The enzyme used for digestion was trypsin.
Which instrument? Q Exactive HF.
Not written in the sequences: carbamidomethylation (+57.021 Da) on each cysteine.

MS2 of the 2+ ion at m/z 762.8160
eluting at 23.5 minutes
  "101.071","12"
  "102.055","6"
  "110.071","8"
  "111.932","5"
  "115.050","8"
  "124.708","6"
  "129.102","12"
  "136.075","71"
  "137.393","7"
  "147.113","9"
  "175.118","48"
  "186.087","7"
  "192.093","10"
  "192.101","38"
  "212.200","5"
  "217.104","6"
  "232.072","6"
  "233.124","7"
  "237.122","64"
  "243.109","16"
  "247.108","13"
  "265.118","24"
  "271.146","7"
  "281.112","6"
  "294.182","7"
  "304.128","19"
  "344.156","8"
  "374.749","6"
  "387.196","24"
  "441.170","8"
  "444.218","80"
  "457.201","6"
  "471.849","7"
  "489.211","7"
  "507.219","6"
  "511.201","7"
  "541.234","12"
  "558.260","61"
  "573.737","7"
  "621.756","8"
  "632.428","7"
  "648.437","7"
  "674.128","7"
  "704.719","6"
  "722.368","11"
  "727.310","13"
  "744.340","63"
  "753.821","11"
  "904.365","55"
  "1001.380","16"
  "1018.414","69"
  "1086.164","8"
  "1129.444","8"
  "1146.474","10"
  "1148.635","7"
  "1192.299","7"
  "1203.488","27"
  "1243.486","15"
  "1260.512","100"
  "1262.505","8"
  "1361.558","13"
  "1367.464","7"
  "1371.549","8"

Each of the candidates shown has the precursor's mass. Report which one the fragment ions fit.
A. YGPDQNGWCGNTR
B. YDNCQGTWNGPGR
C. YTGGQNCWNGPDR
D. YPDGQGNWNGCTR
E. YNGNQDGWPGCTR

C
The b and y ion matches total 2 for A, 2 for B, 14 for C, 2 for D and 2 for E.

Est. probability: 0.99
Matched peaks: 175.118 (y1 +R), 387.196 (y3 +PD), 444.218 (y4 +G), 558.260 (y5 +N), 744.340 (y6 +W), 904.365 (y7 +C), 1018.414 (y8 +N), 1146.474 (y9 +Q), 573.737 (y9²⁺), 1203.488 (y10 +G), 1260.512 (y11 +G), 1361.558 (y12 +T), 265.118 (b2 +YT), 507.219 (b5 +GGQ), 541.234 (y5-NH3), 727.310 (y6-NH3), 1001.380 (y8-NH3), 1129.444 (y9-NH3), 1243.486 (y11-NH3), 621.756 (y11-H2O²⁺), 247.108 (b2-H2O), 304.128 (b3-H2O), 489.211 (b5-H2O), 237.122 (a2), 115.050 (internal GG), 186.087 (internal GQ), 243.109 (internal QN), 344.156 (internal TGGQ), 101.071 (Imm-Q), 136.075 (Imm-Y)